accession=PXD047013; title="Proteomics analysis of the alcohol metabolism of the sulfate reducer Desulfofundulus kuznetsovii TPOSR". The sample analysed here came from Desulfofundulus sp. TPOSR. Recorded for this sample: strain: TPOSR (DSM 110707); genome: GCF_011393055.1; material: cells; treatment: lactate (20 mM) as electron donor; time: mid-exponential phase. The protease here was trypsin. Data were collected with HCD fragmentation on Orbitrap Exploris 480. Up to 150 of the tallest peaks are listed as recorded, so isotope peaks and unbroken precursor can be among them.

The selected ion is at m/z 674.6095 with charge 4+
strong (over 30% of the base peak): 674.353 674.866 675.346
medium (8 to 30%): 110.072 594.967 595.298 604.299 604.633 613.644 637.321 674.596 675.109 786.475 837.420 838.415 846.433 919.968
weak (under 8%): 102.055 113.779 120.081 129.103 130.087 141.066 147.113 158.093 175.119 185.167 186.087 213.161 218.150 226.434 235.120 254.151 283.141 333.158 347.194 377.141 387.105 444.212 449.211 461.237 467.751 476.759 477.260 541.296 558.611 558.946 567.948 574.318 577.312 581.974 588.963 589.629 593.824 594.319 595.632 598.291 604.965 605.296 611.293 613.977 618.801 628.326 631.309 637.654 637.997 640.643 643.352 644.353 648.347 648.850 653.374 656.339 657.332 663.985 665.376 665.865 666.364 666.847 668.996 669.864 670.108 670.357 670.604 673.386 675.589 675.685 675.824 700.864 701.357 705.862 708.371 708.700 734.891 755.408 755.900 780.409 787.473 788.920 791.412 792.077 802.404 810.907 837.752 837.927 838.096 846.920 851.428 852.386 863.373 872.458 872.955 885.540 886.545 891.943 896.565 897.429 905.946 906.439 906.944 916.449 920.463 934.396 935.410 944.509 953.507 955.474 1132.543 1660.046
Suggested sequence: GKHRPQFTPHVDTGDHVIVINAEK
ID confidence: 0.90
Chemical formula: C119H187N37O35 | Theoretical neutral mass: 2694.3990 Da | Mass error: +3.7 ppm | Matched intensity: 30% | Cleavages seen: 12 of 23 | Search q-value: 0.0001 | Residues the ladder does not order: G1-K2, H3-T8, P9-H10, T13-D15, I18-V19, A22-E23
Fragment matches:
y1: 147.113
y3: 347.194
y4: 461.237
y5: 574.318
y7: 786.475
y8: 885.540
y12 2+: 648.347
y13 2+: 705.862
y14 2+: 755.408
y16 2+: 872.458
y16 3+: 581.974
y22 4+: 628.326
b8 2+: 476.759
b10 2+: 593.824
b11 2+: 643.352
b12 2+: 700.864
b15 2+: 837.420
b15 3+: 558.611
b16 2+: 905.946
b16 3+: 604.299
b17 2+: 955.474
b17 3+: 637.321
y1-H2O: 129.103
y1-NH3: 130.087
y4-NH3: 444.212
b8-H2O 2+: 467.751
b16-NH3 2+: 897.429
precursor-H2O 4+: 670.108
precursor-NH3 4+: 670.357
int NA-CO: 158.093
int VI-CO: 185.167
int NA: 186.087
int VI: 213.161
int PH: 235.120
imm. E: 102.055
imm. H: 110.072
imm. F: 120.081
b8 2+ isotope: 477.260
b15 3+ isotope: 558.946
b16 3+ isotope: 604.633
b16 3+ 2nd isotope: 604.965
b16 3+ 3rd isotope: 605.296
b17 3+ isotope: 637.654
y12 2+ isotope: 648.850
precursor-NH3 4+ isotope: 670.604
y7 isotope: 787.473
b15 2+ isotope: 837.927
y16 2+ isotope: 872.955
y8 isotope: 886.545